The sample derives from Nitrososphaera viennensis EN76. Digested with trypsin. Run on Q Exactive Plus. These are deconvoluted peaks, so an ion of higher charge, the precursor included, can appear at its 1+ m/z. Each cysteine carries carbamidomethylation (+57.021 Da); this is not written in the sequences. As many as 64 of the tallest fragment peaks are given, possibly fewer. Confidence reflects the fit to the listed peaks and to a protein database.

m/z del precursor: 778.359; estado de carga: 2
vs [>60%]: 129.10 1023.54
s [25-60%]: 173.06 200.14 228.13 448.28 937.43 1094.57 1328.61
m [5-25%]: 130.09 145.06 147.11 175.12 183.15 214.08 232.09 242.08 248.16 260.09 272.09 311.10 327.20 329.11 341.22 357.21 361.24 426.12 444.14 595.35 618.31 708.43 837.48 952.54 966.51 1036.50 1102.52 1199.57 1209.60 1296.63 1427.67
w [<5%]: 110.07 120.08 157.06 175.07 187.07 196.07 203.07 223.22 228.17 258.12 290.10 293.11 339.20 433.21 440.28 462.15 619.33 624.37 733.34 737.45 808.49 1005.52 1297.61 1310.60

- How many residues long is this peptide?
  The peptide has 15 residues.

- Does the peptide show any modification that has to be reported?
  No, there is none to report.

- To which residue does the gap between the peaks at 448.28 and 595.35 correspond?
  Taking the difference yields 147.07, in agreement with phenylalanine (F), residue mass 147.07.

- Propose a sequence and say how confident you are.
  {"DGSSDAGEELFSLTK": "99%"}

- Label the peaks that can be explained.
  147.11 [y1], 248.16 [y2], 361.24 [y3], 448.28 [y4], 595.35 [y5], 708.43 [y6], 837.48 [y7], 966.51 [y8], 1023.54 [y9], 1094.57 [y10], 1209.60 [y11], 1296.63 [y12], 173.06 [b2], 260.09 [b3], 462.15 [b5], 129.10 [y1-H2O], 130.09 [y1-NH3], 1005.52 [y9-H2O], 242.08 [b3-H2O], 329.11 [b4-H2O], 444.14 [b5-H2O], 145.06 [a2], 232.09 [a3], 157.06 [int. SS-H2O], 175.07 [int. SS], 187.07 [int. DA], 203.07 [int. SD], 272.09 [int. SSD-H2O], 290.10 [int. SSD], 120.08 [immonium F]